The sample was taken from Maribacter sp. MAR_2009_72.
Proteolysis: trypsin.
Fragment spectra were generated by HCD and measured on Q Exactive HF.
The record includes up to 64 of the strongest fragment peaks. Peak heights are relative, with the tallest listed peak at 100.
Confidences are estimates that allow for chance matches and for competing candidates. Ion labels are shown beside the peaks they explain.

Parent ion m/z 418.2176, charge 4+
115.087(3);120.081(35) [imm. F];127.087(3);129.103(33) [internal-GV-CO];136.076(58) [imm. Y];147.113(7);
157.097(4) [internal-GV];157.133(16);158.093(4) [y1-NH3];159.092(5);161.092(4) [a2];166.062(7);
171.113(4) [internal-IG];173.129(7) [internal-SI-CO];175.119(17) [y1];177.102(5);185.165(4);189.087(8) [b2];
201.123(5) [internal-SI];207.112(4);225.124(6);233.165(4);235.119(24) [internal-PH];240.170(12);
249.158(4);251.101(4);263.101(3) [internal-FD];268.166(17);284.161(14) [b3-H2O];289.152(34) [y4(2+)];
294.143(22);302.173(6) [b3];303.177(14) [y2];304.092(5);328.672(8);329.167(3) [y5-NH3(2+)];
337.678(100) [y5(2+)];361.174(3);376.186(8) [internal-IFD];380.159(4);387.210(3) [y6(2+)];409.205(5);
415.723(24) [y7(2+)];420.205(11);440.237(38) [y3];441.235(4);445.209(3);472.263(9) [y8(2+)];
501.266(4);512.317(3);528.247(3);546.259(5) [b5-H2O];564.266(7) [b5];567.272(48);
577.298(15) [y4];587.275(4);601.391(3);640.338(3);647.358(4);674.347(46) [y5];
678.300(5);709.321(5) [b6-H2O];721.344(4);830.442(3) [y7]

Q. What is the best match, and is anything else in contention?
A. TSIFDYIGVPHHQR
Certainty: 99%

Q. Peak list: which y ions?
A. y1, y2, y3, y4, y5, y6, y7 and y8.